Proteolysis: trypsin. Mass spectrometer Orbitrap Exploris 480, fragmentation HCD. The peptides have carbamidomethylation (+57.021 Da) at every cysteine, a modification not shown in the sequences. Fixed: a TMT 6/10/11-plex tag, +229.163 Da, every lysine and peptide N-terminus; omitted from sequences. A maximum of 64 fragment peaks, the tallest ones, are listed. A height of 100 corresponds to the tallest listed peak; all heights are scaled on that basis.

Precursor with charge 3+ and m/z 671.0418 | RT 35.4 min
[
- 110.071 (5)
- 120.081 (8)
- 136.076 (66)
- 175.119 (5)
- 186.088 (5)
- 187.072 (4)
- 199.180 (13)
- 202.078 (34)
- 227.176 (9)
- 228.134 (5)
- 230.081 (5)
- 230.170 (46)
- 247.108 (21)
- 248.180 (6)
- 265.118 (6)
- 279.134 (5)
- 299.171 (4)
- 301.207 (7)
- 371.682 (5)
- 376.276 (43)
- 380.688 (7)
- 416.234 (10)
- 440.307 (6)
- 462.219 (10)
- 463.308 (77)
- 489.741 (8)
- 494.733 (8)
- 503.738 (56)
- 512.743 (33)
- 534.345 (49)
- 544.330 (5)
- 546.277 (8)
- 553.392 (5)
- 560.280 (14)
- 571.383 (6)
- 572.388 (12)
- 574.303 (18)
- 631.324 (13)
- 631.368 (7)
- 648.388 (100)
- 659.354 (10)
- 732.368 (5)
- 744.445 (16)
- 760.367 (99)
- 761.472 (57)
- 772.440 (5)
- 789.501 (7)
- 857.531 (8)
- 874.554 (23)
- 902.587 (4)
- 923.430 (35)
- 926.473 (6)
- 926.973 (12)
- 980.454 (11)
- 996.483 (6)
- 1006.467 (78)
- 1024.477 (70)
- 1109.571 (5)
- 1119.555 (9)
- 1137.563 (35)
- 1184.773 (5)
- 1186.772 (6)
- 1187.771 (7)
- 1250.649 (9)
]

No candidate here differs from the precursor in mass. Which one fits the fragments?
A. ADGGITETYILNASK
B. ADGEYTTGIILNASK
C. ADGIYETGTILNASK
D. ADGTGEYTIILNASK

Option D, ADGTGEYTIILNASK. Per candidate, the matched b and y ions number 10 for A, 11 for B, 10 for C and 15 for D.

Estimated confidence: firm, 99%
Peak annotations: 376.28 y1, 463.31 y2, 534.35 y3, 648.39 y4, 761.47 y5, 874.55 y6, 301.21 b1, 416.23 b2, 574.30 b4, 631.32 b5, 760.37 b6, 923.43 b7, 1024.48 b8, 1137.56 b9, 1250.65 b10, 631.37 y4-NH3, 744.45 y5-NH3, 857.53 y6-NH3, 1006.47 b8-H2O, 1119.56 b9-H2O, 732.37 a6, 996.48 a8, 1109.57 a9, 186.09 internal NA, 187.07 internal GE, 199.18 internal II-CO, 227.18 internal II, 228.13 internal LN, 247.11 internal YT-H2O, 265.12 internal YT, 299.17 internal LNA, 136.08 imm. Y, 230.17 whole tag